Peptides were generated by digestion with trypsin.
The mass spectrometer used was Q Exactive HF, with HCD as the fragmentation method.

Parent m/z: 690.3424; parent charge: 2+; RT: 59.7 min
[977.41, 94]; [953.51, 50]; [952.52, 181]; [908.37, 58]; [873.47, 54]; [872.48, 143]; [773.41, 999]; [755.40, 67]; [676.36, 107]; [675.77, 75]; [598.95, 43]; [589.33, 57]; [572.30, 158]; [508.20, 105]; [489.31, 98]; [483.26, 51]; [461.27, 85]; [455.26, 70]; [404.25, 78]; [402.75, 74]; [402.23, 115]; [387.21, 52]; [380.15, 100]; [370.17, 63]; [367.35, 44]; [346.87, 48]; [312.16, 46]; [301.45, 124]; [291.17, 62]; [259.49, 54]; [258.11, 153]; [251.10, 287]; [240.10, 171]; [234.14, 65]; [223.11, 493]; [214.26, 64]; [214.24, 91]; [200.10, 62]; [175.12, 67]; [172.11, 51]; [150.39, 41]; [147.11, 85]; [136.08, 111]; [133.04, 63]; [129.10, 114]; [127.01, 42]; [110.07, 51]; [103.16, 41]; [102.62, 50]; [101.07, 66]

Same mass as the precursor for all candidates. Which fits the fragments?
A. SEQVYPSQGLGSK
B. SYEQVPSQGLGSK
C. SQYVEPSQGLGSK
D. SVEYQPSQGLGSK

B.

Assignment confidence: 99%
Matched peaks: 101.07 (imm. Q), 129.10 (y_1-H2O), 136.08 (imm. Y), 147.11 (y_1), 223.11 (a_2), 234.14 (y_2), 240.10 (internal-EQ-H2O), 251.10 (b_2), 258.11 (internal-EQ), 291.17 (y_3), 370.17 (internal-PSQG), 380.15 (b_3), 387.21 (y_8²⁺), 404.25 (y_4), 461.27 (y_5), 508.20 (b_4), 572.30 (y_6-NH3), 589.33 (y_6), 676.36 (y_7), 755.40 (y_8-H2O), 773.41 (y_8), 872.48 (y_9)